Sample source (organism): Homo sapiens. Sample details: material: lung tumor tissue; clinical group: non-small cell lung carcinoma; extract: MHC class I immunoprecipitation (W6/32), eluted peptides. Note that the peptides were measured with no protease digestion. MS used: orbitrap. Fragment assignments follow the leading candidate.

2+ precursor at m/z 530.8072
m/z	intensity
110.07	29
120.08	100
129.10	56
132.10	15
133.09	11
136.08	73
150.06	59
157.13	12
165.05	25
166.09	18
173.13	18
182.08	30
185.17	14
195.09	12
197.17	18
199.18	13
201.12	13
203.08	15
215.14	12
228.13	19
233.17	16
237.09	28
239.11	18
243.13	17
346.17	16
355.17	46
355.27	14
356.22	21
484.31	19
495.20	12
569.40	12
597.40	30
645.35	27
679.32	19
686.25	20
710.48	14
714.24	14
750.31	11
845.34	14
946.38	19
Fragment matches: y1 150.06 | y2 237.09 | b3 355.27 | b4 484.31 | b5 597.40 | b6 710.48 | a5 569.40
Peptide call: KLIEILNSM
Est. probability: 99%
Alternatives: none
Modified residues: none | Error: +0.0 ppm | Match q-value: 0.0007 | From protein: CBP80/20-dependent translation initiation factor (CTIF, O43310) | Protein positions: 374-382 | Order not shown by the fragments: K1-I3